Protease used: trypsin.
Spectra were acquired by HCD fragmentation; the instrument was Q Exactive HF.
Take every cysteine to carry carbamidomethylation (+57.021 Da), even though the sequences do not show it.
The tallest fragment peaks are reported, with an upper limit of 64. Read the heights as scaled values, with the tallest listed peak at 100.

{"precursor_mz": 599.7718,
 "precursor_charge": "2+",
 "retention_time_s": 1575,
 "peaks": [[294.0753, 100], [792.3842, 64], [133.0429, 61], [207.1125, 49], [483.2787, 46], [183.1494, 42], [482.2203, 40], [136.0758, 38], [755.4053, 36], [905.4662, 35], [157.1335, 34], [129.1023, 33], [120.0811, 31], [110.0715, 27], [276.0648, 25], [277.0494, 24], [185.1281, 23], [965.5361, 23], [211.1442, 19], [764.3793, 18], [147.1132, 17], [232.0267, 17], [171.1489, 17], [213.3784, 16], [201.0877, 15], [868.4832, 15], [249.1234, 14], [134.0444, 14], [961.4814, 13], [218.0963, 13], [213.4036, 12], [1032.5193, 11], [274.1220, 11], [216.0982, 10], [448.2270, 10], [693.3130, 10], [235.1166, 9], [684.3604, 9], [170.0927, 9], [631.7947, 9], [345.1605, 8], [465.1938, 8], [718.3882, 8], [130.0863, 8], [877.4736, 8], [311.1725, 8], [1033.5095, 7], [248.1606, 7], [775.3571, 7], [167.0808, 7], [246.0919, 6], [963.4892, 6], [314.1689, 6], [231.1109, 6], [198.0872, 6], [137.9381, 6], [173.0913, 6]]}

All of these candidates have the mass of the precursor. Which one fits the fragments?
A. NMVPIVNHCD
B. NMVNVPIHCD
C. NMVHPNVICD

Answer: C

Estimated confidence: 0.99
Annotation:
y1	134.0444
y2	294.0753
b2	246.0919
b3	345.1605
b4	482.2203
b6	693.3130
b7	792.3842
b8	905.4662
y2-H2O	276.0648
b4-NH3	465.1938
b7-NH3	775.3571
a2	218.0963
a8	877.4736
PNV internal	311.1725
immonium H	110.0715
immonium C(cam)	133.0429